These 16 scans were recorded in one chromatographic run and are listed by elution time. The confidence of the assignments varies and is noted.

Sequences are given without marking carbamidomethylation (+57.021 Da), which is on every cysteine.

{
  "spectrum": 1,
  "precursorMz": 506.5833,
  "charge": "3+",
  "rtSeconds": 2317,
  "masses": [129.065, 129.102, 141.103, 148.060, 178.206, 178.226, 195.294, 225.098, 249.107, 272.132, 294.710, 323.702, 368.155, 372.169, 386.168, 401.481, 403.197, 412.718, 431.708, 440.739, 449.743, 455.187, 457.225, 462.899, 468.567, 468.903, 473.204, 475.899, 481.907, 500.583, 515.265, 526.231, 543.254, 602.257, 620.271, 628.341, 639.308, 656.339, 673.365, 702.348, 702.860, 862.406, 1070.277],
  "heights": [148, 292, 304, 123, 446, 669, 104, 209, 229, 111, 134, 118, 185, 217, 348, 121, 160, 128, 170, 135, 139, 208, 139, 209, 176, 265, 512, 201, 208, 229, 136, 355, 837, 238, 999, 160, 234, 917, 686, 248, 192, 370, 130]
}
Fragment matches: 148.060 (y_1) | 249.107 (y_2) | 386.168 (y_3) | 473.204 (y_4) | 620.271 (y_5) | 862.406 (y_6) | 431.708 (y_6++) | 543.254 (b_4) | 272.132 (b_4++) | 656.339 (b_5) | 449.743 (b_6++) | 368.155 (y_3-H2O) | 455.187 (y_4-H2O) | 602.257 (y_5-H2O) | 526.231 (b_4-NH3) | 639.308 (b_5-NH3) | 440.739 (b_6-H2O++) | 628.341 (a_5) | 500.583 (precursor-H2O+++) | 225.098 (internal-SH) | 372.169 (internal-FSH)
Top candidate: QREEIK[GG]FSHTE, very high, 99%
Theoretical neutral mass: 1516.7270 Da; Mass error: +0.7 ppm; Organism: Homo sapiens; Order taken from the database: Q1-E4

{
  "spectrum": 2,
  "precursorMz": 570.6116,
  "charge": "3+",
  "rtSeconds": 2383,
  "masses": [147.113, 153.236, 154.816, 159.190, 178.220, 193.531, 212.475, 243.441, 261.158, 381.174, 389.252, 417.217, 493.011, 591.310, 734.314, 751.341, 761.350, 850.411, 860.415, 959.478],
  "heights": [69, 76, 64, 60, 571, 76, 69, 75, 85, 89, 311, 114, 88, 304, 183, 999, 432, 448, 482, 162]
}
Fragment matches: 147.113 (y_1) | 389.252 (y_2) | 591.310 (y_4) | 751.341 (y_5) | 850.411 (y_6) | 761.350 (b_6) | 381.174 (b_6++) | 860.415 (b_7) | 959.478 (b_8) | 734.314 (y_5-NH3)
Top candidate: TKIEECVVCSDK[GG]K, high, 95%
Theoretical neutral mass: 1708.8124 Da; Mass error: +0.3 ppm; Organism: Homo sapiens; Order taken from the database: T1-C6, S10-D11

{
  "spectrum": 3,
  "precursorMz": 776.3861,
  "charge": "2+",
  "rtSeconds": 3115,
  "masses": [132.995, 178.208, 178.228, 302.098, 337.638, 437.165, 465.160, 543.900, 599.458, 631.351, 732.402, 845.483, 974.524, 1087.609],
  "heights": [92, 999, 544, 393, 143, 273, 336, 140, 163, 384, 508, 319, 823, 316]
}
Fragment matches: 631.351 (y_6) | 732.402 (y_7) | 845.483 (y_8) | 974.524 (y_9) | 1087.609 (y_10) | 302.098 (b_3) | 465.160 (b_4) | 437.165 (a_4)
Top candidate: ADDYIEITGAGGK[GG]K, high, 85%; alternatively ADDYIEITGAGGKK[GG], very low, 5%
Positional isomers that this scan does not fully resolve.
Theoretical neutral mass: 1550.7577 Da; Mass error: -0.0 ppm; Organism: Homo sapiens; Order taken from the database: A1-D3, G9-K14

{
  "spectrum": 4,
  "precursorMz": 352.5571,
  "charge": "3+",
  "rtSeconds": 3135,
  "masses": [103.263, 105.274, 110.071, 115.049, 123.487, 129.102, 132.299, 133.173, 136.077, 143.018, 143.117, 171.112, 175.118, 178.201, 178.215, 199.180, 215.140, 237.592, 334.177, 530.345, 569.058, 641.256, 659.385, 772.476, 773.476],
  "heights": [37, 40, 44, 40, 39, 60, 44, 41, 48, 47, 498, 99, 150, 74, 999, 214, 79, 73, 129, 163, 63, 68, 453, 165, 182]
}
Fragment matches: 175.118 (y_1) | 530.345 (y_3) | 659.385 (y_4) | 772.476 (y_5) | 171.112 (b_2) | 143.117 (a_2)
Top candidate: AVILELK[GG]R, very high, 99%
Theoretical neutral mass: 1054.6499 Da; Mass error: -0.4 ppm; Organism: Homo sapiens; Order taken from the database: A1-V2, L6-K7

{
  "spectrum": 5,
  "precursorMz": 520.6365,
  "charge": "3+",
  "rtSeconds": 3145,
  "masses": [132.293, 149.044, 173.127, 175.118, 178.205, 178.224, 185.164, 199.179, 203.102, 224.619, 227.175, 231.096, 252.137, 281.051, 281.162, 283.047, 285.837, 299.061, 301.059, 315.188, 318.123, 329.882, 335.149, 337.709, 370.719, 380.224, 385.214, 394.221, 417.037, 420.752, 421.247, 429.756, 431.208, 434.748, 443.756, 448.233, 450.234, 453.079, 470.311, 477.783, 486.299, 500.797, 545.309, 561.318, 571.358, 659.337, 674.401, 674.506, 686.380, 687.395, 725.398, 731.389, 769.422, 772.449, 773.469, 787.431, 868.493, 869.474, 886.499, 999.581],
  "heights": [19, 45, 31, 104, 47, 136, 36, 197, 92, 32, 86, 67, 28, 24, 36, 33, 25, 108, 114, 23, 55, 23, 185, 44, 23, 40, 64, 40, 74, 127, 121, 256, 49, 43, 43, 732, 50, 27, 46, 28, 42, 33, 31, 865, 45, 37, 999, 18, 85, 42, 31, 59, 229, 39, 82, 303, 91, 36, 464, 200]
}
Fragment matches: 175.118 (y_1) | 335.149 (y_2) | 448.233 (y_3) | 224.619 (y_3++) | 561.318 (y_4) | 281.162 (y_4++) | 674.401 (y_5) | 337.709 (y_5++) | 773.469 (y_6) | 470.311 (b_3) | 571.358 (b_4) | 686.380 (b_5) | 787.431 (b_6) | 394.221 (b_6++) | 886.499 (b_7) | 443.756 (b_7++) | 999.581 (b_8) | 318.123 (y_2-NH3) | 431.208 (y_3-NH3) | 769.422 (b_6-H2O) | 385.214 (b_6-H2O++) | 868.493 (b_7-H2O) | 869.474 (b_7-NH3) | 434.748 (b_7-H2O++) | 199.179 (internal-LI-CO) | 227.175 (internal-LI)
Top candidate: KVK[GG]TDTVLILCR, moderate, 70%; alternatively K[GG]VKTDTVLILCR, very low, 25%
Positional isomers that this scan does not fully resolve.
Organism: Homo sapiens

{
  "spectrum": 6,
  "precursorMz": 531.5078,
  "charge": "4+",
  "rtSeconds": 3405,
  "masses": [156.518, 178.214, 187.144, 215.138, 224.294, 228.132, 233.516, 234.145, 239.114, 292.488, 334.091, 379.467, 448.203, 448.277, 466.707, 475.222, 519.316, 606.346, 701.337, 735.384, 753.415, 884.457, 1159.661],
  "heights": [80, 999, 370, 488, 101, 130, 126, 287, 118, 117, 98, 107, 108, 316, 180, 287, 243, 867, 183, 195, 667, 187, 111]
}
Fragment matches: 234.145 (y_2) | 448.277 (y_4) | 519.316 (y_5) | 606.346 (y_6) | 753.415 (y_7) | 884.457 (y_8) | 215.138 (b_2) | 187.144 (a_2)
Top candidate: LTPHEK[GG]QCMMFSATLSK, high, 90%
Theoretical neutral mass: 2122.0010 Da; Mass error: +0.5 ppm; Organism: Homo sapiens; Order taken from the database: L1-T2, P3-M9, T14-L15, S16-K17

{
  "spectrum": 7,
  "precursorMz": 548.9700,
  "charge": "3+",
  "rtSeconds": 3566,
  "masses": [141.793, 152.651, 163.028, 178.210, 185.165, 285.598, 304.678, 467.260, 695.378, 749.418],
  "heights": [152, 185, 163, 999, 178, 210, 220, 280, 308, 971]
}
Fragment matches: 749.418 (y_6) | 467.260 (y_8++) | 695.378 (b_5-NH3)
Top candidate: QIK[GG]LDPSPQTIYK, low, 60%

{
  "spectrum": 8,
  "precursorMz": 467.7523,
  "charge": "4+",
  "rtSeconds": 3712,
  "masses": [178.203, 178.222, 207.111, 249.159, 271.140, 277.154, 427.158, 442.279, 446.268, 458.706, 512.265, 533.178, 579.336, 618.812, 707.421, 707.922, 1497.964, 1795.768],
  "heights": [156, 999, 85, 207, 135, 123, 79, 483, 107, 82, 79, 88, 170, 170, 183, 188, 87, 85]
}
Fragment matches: 442.279 (y_4) | 579.336 (y_5) | 618.812 (y_11++) | 277.154 (b_2) | 249.159 (a_2)
Top candidate: YLIK[GG]ACDTPLHPLGR, high, 90%
Theoretical neutral mass: 1866.9774 Da; Mass error: +1.4 ppm; Organism: Homo sapiens; Order taken from the database: Y1-L2, I3-K4, A5-L10, P12-R15

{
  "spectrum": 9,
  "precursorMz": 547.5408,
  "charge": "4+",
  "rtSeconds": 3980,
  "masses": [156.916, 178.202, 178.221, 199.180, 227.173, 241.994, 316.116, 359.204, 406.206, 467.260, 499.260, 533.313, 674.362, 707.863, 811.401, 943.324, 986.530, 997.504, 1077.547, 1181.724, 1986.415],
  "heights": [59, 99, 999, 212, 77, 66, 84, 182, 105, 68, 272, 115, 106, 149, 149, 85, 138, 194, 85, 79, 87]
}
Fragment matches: 359.204 (y_3) | 811.401 (y_7) | 406.206 (y_7++) | 997.504 (y_9) | 499.260 (y_9++) | 986.530 (y_16++) | 1077.547 (b_9)
Top candidate: GTGYIK[GG]TELISVSEVHPSR, high, 90%
Theoretical neutral mass: 2186.1331 Da; Mass error: +0.4 ppm; Organism: Homo sapiens; Order taken from the database: G1-G3, Y4-L9, S11-V12, S13-H16, P17-R19

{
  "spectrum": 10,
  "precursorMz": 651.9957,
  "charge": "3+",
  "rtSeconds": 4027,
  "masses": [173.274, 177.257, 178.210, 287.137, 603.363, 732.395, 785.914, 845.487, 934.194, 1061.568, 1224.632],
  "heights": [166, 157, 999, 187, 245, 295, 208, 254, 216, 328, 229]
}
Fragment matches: 603.363 (y_4) | 845.487 (y_6) | 1061.568 (y_8) | 1224.632 (y_9) | 287.137 (b_3)
Top candidate: ATNVVMNYSEIESK[GG]VR, high, 90%
Theoretical neutral mass: 1952.9626 Da; Mass error: +1.4 ppm; Organism: Homo sapiens; Order taken from the database: A1-N3, V4-N7, S9-E10, I11-E12, S13-R16

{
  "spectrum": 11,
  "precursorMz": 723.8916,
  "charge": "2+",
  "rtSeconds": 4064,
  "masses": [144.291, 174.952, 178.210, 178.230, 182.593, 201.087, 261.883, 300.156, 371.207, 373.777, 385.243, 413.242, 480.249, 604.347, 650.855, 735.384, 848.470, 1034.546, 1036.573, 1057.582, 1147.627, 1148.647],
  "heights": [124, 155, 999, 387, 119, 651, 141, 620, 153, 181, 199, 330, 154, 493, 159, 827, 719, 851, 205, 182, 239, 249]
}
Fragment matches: 604.347 (y_5) | 735.384 (y_6) | 848.470 (y_7) | 1034.546 (y_8) | 1147.627 (y_9) | 201.087 (b_2) | 300.156 (b_3) | 413.242 (b_4) | 385.243 (a_4) | 371.207 (internal-GAK[GG])
Top candidate: AEVLWLMGAK[GG]SK, high, 85%; alternatively AEVLWLMGAKSK[GG], very low, 10%
Positional isomers that this scan does not fully resolve.
Theoretical neutral mass: 1445.7701 Da; Mass error: -1.0 ppm; Organism: Homo sapiens; Order taken from the database: A1-E2, G8-K12

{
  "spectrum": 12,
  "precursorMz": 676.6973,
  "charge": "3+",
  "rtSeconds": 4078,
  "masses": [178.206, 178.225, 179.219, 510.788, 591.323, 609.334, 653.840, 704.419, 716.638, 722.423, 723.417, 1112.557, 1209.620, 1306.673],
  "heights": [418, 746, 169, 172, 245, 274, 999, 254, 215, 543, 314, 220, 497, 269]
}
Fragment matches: 1112.557 (y_8) | 1209.620 (y_9) | 1306.673 (y_10) | 653.840 (y_10++) | 609.334 (b_6) | 722.423 (b_7) | 591.323 (b_6-H2O) | 704.419 (b_7-H2O)
Top candidate: IHSITGLPPAMQK[GG]VMYK, high, 85%
Theoretical neutral mass: 2027.0696 Da; Mass error: +0.2 ppm; Organism: Homo sapiens; Order taken from the database: I1-G6, A10-K17

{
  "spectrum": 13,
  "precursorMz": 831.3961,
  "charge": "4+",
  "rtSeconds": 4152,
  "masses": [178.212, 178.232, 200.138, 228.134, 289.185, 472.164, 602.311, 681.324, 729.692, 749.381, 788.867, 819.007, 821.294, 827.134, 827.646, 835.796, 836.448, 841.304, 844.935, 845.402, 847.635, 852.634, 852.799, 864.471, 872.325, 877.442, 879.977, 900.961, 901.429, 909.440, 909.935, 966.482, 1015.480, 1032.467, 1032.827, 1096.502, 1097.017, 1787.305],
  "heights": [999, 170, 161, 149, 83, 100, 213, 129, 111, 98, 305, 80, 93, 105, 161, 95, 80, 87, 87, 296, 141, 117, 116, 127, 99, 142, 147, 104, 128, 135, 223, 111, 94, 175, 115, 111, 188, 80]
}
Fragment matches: 602.311 (y_5) | 749.381 (y_6) | 877.442 (y_7) | 788.867 (y_14++) | 845.402 (y_15++) | 909.440 (y_16++) | 1096.502 (y_19++) | 228.134 (b_2) | 1032.467 (b_8) | 200.138 (a_2) | 827.134 (precursor-NH3++++) | 909.935 (y_16++ iso1)
Top candidate: QVISCDK[GG]SVCTLQITDTTGSHQFPAMQR, high, 90%
Theoretical neutral mass: 3321.5540 Da; Mass error: +0.4 ppm; Organism: Homo sapiens; Order taken from the database: Q1-V2, I3-S8, C10-L12, T15-H21, P24-R28

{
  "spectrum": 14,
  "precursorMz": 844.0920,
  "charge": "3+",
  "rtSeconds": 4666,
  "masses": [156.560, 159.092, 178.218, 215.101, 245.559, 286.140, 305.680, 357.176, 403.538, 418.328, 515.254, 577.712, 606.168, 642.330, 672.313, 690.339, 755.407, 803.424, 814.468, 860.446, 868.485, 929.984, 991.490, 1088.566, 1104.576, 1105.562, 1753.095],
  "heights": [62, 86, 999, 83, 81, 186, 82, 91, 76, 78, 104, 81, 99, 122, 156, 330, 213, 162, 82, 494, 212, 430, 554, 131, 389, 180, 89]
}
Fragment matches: 690.339 (y_7) | 803.424 (y_8) | 860.446 (y_9) | 991.490 (y_10) | 1104.576 (y_11) | 929.984 (y_17++) | 215.101 (b_2) | 286.140 (b_3) | 357.176 (b_4) | 755.407 (internal-PSK[GG]NTL) | 159.092 (Imm-W)
Top candidate: VDAAWEPSK[GG]NTLIMGLGTQGAEK, high, 90%
Theoretical neutral mass: 2529.2533 Da; Mass error: +0.3 ppm; Organism: Homo sapiens; Order taken from the database: V1-D2, W5-E6, P7-L12, G17-K23

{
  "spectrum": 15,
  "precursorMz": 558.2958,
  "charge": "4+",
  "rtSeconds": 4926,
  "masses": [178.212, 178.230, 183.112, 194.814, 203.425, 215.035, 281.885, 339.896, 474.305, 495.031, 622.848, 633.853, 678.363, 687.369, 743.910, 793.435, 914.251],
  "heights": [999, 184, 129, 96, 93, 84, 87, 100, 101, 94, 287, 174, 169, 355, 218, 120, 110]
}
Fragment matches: 622.848 (y_10++) | 687.369 (y_11++) | 743.910 (y_12++) | 793.435 (y_13++) | 678.363 (y_11-H2O++)
Top candidate: EVTWEVLEGEVEKEALK[GG]K, very low, 30%; alternatively EVTWEVLEGEVEK[GG]EALKK, very low, 25%; alternatively EVTWEVLEGEVEKEALKK[GG], very low, 5%
Positional isomers that this scan does not fully resolve.

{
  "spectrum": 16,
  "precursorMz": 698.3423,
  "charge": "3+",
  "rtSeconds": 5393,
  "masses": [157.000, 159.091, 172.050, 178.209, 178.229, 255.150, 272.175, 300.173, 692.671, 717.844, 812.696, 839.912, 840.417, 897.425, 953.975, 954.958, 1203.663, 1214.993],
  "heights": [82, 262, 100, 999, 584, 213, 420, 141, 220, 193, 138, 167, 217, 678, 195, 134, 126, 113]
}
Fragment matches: 717.844 (y_10++) | 839.912 (y_12++) | 897.425 (y_13++) | 953.975 (y_14++) | 300.173 (b_2) | 272.175 (a_2) | 692.671 (precursor-NH3+++) | 159.091 (Imm-W) | 840.417 (y_12++ iso1)
Top candidate: WLDMLNNWDKWMAK[GG]K, low, 40%; alternatively WLDMLNNWDKWMAKK[GG], very low, 25%; alternatively WLDMLNNWDK[GG]WMAKK, very low, 20%
Positional isomers that this scan does not fully resolve.
Organism: Homo sapiens

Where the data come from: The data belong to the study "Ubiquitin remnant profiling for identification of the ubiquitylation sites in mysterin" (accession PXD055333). The analysed material came from Homo sapiens. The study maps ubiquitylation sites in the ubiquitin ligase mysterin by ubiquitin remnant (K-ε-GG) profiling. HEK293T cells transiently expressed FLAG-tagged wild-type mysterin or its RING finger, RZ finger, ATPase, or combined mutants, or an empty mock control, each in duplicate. Protease used: trypsin. Mass spectrometer Orbitrap Fusion Lumos, fragmentation HCD.